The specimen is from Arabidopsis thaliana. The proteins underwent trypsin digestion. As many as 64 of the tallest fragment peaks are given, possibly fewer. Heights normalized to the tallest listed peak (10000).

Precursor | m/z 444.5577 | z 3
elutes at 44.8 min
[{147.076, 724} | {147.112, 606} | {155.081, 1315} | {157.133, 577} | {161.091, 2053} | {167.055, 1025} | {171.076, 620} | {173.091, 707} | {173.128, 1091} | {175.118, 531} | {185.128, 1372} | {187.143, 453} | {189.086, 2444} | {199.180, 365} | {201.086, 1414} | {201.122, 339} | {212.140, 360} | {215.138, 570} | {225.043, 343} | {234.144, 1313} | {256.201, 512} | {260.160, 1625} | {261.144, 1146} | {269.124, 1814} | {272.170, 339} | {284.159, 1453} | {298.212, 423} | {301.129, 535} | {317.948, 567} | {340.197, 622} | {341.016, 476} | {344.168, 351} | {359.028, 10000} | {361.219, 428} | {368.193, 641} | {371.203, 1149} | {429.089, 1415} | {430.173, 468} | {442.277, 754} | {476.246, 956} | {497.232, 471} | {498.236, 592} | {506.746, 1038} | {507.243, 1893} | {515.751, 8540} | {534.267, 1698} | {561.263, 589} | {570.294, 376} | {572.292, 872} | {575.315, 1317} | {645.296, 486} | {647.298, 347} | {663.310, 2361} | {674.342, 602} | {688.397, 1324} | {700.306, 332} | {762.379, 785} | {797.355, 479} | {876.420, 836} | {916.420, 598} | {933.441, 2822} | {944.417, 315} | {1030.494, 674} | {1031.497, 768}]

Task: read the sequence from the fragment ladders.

The precursor appears at m/z 444.5577 with charge 3+; its neutral mass is 1330.651 Da.

From a start of water plus a proton (19.018), the y ions read from the C-terminal end:
y1 147.112: +128.094 = K
y2 234.144: +87.032 = S
y3 371.203: +137.059 = H
y4 534.267: +163.064 = Y
y5 663.310: +129.043 = E
y6 762.379: +99.069 = V
y7 876.420: +114.041 = N
y8 933.441: +57.021 = G
y9 1030.494: +97.053 = P
MH+ minus the last y ion: 301.16 = unidentified residues

For the b series, read from the N-terminus and start from a proton (1.007):
b2 189.086: +188.079 = a gap that may be G + M, or S + T (this step gives no order)
b(n) 570.294: +381.208 = unidentified residues

The complement of y 1030.494 lies 113.09 from b 189.086: L/I

That gives {188.079}LPGNVEYHSK; these steps do not settle the rest. Leu and Ile weigh the same, so both are written L.

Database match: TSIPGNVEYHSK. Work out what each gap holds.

Gap 188.079 -> TS (188.080)
The whole peptide comes to 1330.652 Da, against 1330.651 measured.

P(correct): 0.99
Fragment assignments: 147.11 y1, 155.08 int(PG), 161.09 a2, 171.08 b2-H2O, 173.13 int(SI-CO), 189.09 b2, 201.12 int(SI), 234.14 y2, 269.12 int(PGN), 284.16 b3-H2O, 301.13 int(YH), 344.17 y9^3, 368.19 int(PGNV), 371.20 y3, 430.17 int(EYH), 497.23 int(PGNVE), 506.75 y9-H2O^2, 507.24 y9-NH3^2, 515.75 y9^2, 534.27 y4, 570.29 b6, 572.29 y10^2, 645.30 y5-H2O, 663.31 y5, 762.38 y6, 876.42 y7, 916.42 y8-NH3, 933.44 y8, 1030.49 y9, 1031.50 y9+i